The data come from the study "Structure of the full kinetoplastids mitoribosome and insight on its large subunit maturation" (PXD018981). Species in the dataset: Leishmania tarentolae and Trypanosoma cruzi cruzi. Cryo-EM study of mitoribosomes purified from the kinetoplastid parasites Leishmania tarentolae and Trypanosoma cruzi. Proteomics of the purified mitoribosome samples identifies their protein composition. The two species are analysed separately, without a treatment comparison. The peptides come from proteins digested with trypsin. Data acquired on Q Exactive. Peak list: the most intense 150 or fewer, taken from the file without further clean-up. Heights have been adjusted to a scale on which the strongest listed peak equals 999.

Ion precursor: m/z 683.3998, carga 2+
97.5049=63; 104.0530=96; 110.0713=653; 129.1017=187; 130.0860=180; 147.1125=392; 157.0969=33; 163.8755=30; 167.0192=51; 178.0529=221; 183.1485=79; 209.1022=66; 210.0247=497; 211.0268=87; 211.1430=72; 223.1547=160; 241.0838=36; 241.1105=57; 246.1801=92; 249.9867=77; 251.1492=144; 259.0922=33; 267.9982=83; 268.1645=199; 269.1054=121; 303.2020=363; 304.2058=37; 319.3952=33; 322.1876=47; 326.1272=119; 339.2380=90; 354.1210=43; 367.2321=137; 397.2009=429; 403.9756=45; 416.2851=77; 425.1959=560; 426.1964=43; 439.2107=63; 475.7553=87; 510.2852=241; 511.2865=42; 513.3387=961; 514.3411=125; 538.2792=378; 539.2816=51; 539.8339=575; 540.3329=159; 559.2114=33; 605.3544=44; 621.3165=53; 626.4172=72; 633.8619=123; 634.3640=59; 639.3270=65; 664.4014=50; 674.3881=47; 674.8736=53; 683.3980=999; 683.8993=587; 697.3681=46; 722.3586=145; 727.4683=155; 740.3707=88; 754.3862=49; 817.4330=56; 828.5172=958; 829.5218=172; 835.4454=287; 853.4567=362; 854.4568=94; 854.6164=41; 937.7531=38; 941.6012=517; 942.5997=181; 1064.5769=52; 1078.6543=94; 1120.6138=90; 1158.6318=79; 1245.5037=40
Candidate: VGMHITTIPIGVK
Assignment confidence: 99%
Next best: n/a
Modifications: none | Mass error: +0.0 ppm | Bonds covered: 12 of 12 | Measured neutral mass: 1364.785 Da | Stretches of unproven order: none
Fragment ions: Imm-M = 104.0530; Imm-H = 110.0713; a2 = 129.1017; y1-NH3 = 130.0860; y1 = 147.1125; b2 = 157.0969; IP-CO internal = 183.1485; IP internal = 211.1430; HI-CO internal = 223.1547; MH-CO internal = 241.1105; y2 = 246.1801; HI internal = 251.1492; PIG internal = 268.1645; MH internal = 269.1054; y3 = 303.2020; y3 iso1 = 304.2058; GMH internal = 326.1272; PIGV internal = 367.2321; a4 = 397.2009; y4 = 416.2851; b4 = 425.1959; b4 iso1 = 426.1964; GMHI internal = 439.2107; b9++ = 475.7553; a5 = 510.2852; a5 iso1 = 511.2865; y5 = 513.3387; y5 iso1 = 514.3411; b5 = 538.2792; b5 iso1 = 539.2816; y10++ = 539.8339; y10++ iso1 = 540.3329; y11++ = 605.3544; b6-H2O = 621.3165; y6 = 626.4172; y12++ = 633.8619; y12++ iso1 = 634.3640; b6 = 639.3270; parent-H2O++ = 674.3881; parent++ = 683.3980; parent++ iso1 = 683.8993; b7-H2O = 722.3586; y7 = 727.4683; b7 = 740.3707; y8 = 828.5172; y8 iso1 = 829.5218; b8-H2O = 835.4454; b8 = 853.4567; b8 iso1 = 854.4568; y9 = 941.6012; y9 iso1 = 942.5997; y10 = 1078.6543; b11 = 1120.6138